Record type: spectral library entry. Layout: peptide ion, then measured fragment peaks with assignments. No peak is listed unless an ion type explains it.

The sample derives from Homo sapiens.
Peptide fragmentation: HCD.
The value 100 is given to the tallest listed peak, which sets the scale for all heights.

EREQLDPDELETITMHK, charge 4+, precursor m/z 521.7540
110.0715;23 "imm H"
129.1023;18 "y1-H2O"
147.1124;11 "y1"
185.0919;21 "int DP-CO"
213.0866;53 "int DP"
215.1395;10 "int TI"
229.1183;25 "int LD"
243.1333;11 "int EL"
245.0759;23 "int DE"
266.1606;30 "y2-H2O"
268.1402;16 "b2-H2O"
269.1060;11 "int MH"
284.1713;26 "y2"
286.1508;14 "b2"
342.1292;52 "int PDE"
370.1526;15 "int TMH"
397.1805;18 "b3-H2O"
414.2086;33 "int REQ"
455.2123;25 "int PDEL"
515.2548;11 "a4"
516.2584;61 "y4"
525.2409;100 "b4-H2O"
543.2509;84 "b4"
628.3413;12 "a5"
629.3411;21 "y5"
638.3289;19 "b5-H2O"
648.3224;10 "y11-H2O²⁺"
656.3337;17 "b5"
657.3241;33 "y11²⁺"
730.3897;35 "y6"
753.3495;12 "b6-H2O"
771.3611;25 "b6"
841.4257;12 "y7-H2O"
859.4332;26 "y7"
972.5098;17 "y8"
1101.5527;10 "y9"
Conf.: very high

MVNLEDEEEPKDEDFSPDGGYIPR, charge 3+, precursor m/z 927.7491
104.0533;21 "imm M"
120.0812;7 "imm F"
175.1193;4 "y1"
185.0924;3 "int SP"
200.1399;17 "int NL-CO"
203.1217;100 "a2"
213.0871;5 "int PD"
214.1194;7 "int VN"
226.1558;13 "int PK"
228.1348;16 "int NL"
231.1169;37 "b2"
245.0775;2 "int ED"
255.1461;4 "y2-NH3"
259.0932;3 "int EE"
272.1726;28 "y2"
327.2021;3 "int VNL"
345.1602;52 "b3"
355.1994;3 "int EPK"
357.1776;5 "int NLE"
374.1210;2 "int EDE"
385.2561;6 "y3"
430.2495;7 "a4"
458.2455;6 "b4"
470.2242;3 "int EPKD"
472.2061;6 "int NLED"
503.1624;3 "int EDEE"
548.3198;3 "y4"
585.2536;4 "int PKDED"
587.2888;3 "b5"
605.3422;5 "y5"
662.3643;40 "y6"
732.3225;9 "int PKDEDF"
777.3935;13 "y7"
874.4453;52 "y8"
961.4739;23 "y9"
1108.5426;9 "y10"
1223.5693;4 "y11"
Conf.: very high